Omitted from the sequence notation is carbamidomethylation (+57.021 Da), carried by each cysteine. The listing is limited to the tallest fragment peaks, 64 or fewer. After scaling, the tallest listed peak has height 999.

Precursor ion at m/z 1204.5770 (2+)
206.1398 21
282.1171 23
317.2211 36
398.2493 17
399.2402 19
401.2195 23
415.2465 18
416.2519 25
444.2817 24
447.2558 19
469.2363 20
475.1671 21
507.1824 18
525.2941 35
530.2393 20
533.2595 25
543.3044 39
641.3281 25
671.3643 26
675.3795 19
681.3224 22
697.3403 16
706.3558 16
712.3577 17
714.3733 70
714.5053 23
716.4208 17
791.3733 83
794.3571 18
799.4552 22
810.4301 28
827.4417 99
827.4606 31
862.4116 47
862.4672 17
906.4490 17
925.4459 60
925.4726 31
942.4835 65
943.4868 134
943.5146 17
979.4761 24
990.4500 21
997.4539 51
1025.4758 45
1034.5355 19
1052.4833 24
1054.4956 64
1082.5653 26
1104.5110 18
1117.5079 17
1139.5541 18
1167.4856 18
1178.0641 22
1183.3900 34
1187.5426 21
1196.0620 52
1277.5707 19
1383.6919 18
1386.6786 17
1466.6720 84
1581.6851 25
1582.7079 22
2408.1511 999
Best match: TVTLQGNLDPCALYASEEEIGK (probable, 90%)
Modified residues: only the fixed ones
Chemical formula: C103H166N26O38S
Calculated monoisotopic mass: 2407.1577 Da
Precursor mass error: -7.6 ppm
Cleavages seen: 10 of 21
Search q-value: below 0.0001
From protein: Uroporphyrinogen decarboxylase (UROD, A0AAA9RWR1)
Measured neutral mass: 2407.139 Da
Order taken from the database: T1-V2, T3-L4, G6-N7, P10-L13, S16-E19, I20-K22
Explained peaks:
206.1398 21 none
282.1171 23 none
317.2211 36 y3
398.2493 17 none
399.2402 19 none
401.2195 23 none
415.2465 18 b4
416.2519 25 none
444.2817 24 none
447.2558 19 none
469.2363 20 none
475.1671 21 int(SEEE)
507.1824 18 none
525.2941 35 b5-H2O
530.2393 20 none
533.2595 25 none
543.3044 39 b5
641.3281 25 none
671.3643 26 none
675.3795 19 none
681.3224 22 none
697.3403 16 b7-NH3
706.3558 16 none
712.3577 17 none
714.3733 70 b7
714.5053 23 none
716.4208 17 none
791.3733 83 y7
794.3571 18 none
799.4552 22 none
810.4301 28 b8-NH3
827.4417 99 none
827.4606 31 b8
862.4116 47 y8
862.4672 17 none
906.4490 17 none
925.4459 60 none
925.4726 31 b9-NH3
942.4835 65 b9
943.4868 134 none
943.5146 17 none
979.4761 24 none
990.4500 21 none
997.4539 51 y18 2+
1025.4758 45 y9
1034.5355 19 none
1052.4833 24 none
1054.4956 64 none
1082.5653 26 none
1104.5110 18 y20 2+
1117.5079 17 none
1139.5541 18 none
1167.4856 18 none
1178.0641 22 none
1183.3900 34 none
1187.5426 21 none
1196.0620 52 p-NH3 2+
1277.5707 19 none
1383.6919 18 b13
1386.6786 17 none
1466.6720 84 y13
1581.6851 25 y14
1582.7079 22 none
2408.1511 999 p

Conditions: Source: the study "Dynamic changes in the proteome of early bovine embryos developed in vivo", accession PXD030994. The specimen is from Bos taurus. The peptides result from digestion with trypsin. The measurements were made on timsTOF Pro.